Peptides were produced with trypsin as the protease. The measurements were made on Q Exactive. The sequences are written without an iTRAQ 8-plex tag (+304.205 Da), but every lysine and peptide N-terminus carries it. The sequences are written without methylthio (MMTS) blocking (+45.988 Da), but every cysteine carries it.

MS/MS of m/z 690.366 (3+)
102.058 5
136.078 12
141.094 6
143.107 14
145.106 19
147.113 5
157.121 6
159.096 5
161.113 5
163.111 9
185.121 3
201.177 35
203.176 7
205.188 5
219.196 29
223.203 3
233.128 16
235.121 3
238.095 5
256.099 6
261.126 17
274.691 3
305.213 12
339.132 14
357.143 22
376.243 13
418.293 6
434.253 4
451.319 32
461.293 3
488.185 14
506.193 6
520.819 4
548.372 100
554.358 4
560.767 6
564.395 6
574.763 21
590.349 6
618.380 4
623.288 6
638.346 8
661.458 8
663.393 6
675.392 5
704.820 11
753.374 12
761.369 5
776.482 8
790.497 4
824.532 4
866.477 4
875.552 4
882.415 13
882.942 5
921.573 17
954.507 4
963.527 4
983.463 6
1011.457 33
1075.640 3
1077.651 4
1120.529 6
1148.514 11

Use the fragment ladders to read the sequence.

Precursor m/z 690.366, charge 3+, neutral mass 2068.076 Da.

The y-ion series, read from the C-terminus, with a start of 19.018 (water plus a proton):
y1 451.319: +432.301 = K(+304.21)
y2 548.372: +97.053 = P
y3 661.458: +113.086 = L/I
y4 824.532: +163.074 = Y
y5 921.573: +97.041 = P
From the end of the y ladder to the whole peptide (MH+): 1147.51 = a gap that this step does not resolve

Stepping through the b ions from the N-terminus, beginning from a proton (1.007):
b? 638.346: +637.339 = possibly F + W, or M(+15.99) + W, after taking off the terminal +304.21 (order not shown)
b? 753.374: +115.028 = D
b? 882.415: +129.041 = E
b? 1011.457: +129.042 = E
b? 1148.514: +137.057 = H

What the steps support is <gap 637.339>DEEHPYLPK; they leave the rest open. Any L could be I.

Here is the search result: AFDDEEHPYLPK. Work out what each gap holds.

637.339 Da is [iTRAQ8plex]-AFD, whose residues add up to 637.338.
The whole peptide comes to 2068.073 Da, against 2068.076 measured.

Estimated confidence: confident
Peak annotations:
  548.372 y2
  1011.457 b6
  451.319 y1
  574.763 b7++
  921.573 y5
  261.126 int(PY)
  233.128 int(PY-CO)
  882.415 b5
  305.213 cleaved tag
  136.078 imm(Y)
  753.374 b4
  704.820 b9++
  1148.514 b7
  661.458 y3
  638.346 b3
  623.288 b8++
  983.463 a6
  1120.529 a7
  761.369 b10++
  824.532 y4
  461.293 y5++
  235.121 int(HP)
  274.691 y2++